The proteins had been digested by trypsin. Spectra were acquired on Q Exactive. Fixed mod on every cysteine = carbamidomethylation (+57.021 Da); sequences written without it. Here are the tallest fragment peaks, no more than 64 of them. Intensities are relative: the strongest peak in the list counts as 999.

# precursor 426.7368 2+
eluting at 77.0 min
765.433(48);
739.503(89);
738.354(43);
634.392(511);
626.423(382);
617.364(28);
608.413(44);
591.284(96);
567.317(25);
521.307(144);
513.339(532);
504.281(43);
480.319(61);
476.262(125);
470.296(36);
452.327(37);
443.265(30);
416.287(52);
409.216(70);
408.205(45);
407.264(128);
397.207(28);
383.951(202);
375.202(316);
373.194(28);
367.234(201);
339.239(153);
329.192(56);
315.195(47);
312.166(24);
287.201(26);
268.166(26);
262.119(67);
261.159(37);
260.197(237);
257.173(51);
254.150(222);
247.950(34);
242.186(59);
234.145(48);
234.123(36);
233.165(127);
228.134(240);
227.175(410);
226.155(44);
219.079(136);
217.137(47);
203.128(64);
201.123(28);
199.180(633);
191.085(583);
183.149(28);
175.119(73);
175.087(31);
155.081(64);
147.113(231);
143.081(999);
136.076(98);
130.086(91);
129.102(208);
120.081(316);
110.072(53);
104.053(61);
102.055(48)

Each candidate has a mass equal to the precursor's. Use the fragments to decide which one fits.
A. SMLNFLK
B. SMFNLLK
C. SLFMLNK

Select A (SMLNFLK). Count of matched b and y ions: 8 for A, 5 for B and 4 for C.

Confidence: very strong
Assignments:
mz,ion
147.113,y1
260.197,y2
407.264,y3
521.307,y4
261.159,y4(2+)
634.392,y5
765.433,y6
219.079,b2
129.102,y1-18
130.086,y1-17
242.186,y2-18
504.281,y4-17
617.364,y5-17
191.085,a2
375.202,internal LNF
104.053,imm M
120.081,imm F
Probably mixed in: LLLPGVIK, 2+, precursor 426.80. Ions: b2 227.175, y4 416.287, y5 513.339, y6 626.423, y7 739.503